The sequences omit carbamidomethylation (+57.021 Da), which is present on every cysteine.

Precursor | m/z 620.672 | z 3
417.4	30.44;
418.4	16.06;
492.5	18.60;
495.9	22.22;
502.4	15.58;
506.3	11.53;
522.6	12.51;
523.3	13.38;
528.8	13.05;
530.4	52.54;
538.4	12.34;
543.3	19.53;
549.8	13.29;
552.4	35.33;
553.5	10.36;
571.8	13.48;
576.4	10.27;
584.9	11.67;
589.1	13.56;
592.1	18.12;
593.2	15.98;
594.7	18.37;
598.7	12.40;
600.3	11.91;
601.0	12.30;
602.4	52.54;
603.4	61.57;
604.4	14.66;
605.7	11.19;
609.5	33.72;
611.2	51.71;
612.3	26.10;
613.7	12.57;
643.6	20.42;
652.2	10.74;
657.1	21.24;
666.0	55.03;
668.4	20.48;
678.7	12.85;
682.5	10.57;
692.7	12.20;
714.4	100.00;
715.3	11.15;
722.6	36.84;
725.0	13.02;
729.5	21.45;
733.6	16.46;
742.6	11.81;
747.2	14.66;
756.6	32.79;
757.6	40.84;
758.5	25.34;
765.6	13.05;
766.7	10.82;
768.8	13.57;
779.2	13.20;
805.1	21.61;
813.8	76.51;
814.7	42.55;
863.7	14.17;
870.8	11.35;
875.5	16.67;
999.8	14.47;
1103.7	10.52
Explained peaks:
417.4: y3 +IER
530.4: y4 +L
643.6: y5 +L
757.6: y6 +N
870.8: y7 +L
492.5: y8++ +L
733.6: y12++
813.8: y13++ +C
523.3: b4
495.9: b8++
1103.7: b9 +L
552.4: b9++
609.5: b10++ +N
666.0: b11++ +L
722.6: b12++ +L
779.2: b13++ +I
506.3: b4-NH3
602.4: b5-H2O
603.4: b5-NH3
604.4: b5-NH3 13C
758.5: y6 13C
First choice: SFCKPQELLNLLIER, very high
Modified residues: only the fixed ones
Elemental formula: C83H138N22O24S
Explained intensity: 45%
Cleavages seen: 10 of 14
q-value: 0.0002
Species: Mus musculus
Precursor neutral mass: 1858.994 Da

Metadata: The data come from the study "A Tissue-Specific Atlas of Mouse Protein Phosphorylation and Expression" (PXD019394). Sample from Mus musculus. Tissue protein extracts separated by SDS-PAGE (65 µg), gel slices digested in-gel with trypsin; phosphopeptides enriched by SCX fractionation and IMAC; LC-MS/MS on LTQ-Velos-Orbitrap. Sample details: run type: fraction series; material: brain; extract: whole proteome, in-gel tryptic digest; fraction: 3. Digestion of the proteins employed trypsin. Fragment ions were generated by CID. Low-resolution MS/MS; allow 0.5 m/z on fragment masses.